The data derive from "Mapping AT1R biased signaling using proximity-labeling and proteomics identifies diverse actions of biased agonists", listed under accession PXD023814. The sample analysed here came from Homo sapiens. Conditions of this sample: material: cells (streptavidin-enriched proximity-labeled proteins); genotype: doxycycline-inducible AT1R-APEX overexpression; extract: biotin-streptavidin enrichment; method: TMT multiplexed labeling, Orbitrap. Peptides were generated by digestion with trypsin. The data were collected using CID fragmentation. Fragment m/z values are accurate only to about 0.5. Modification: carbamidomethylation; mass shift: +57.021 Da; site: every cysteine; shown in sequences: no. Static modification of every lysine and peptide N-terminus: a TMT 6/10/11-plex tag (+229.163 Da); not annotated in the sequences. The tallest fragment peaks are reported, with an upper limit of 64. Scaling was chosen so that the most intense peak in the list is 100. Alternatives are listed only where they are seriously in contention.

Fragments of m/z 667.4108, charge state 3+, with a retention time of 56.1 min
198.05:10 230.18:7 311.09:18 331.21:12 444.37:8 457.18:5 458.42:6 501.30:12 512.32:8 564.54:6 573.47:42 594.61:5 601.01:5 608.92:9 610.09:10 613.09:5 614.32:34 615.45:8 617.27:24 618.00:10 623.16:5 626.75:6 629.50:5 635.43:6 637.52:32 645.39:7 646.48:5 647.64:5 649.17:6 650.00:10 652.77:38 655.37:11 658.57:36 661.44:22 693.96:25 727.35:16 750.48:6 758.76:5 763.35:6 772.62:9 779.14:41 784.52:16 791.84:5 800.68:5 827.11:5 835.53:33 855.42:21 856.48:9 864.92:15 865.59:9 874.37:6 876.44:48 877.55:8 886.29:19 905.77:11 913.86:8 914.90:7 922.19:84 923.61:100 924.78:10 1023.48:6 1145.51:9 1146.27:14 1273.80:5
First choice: TIGIIGAPFSKGQPR (confident, 99%)
Modifications: only the fixed ones | Elemental formula: C86[13C]8H156N22[15N]2O23 | Calculated monoisotopic mass: 1999.1984 Da | Precursor error: +6.1 ppm | Explained intensity: 40% | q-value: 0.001 | Protein: Arginase-1 (ARG1, P05089) | Position in protein: 7-21 | Species: Homo sapiens | Neutral mass: 1999.211 Da
Peak assignments:
- 573.47: y8++
- 779.14: y13++
- 614.32: b4
- 835.53: y14++
- 637.52: y10++
- 693.96: y11++
- 661.44: prec-H2O+++
- 855.42: b7
- 727.35: b5
- 784.52: b6
- 864.92: b13++
- 501.30: b3
- 331.21: b1
- 772.62: b11++
- 856.48: b7 isotope
- 1145.51: y8
- 608.92: y9++
- 444.37: b2
- 615.45: b4 isotope
- 913.86: b14++
- 750.48: y12++
- 457.18: y4
- 1273.80: y10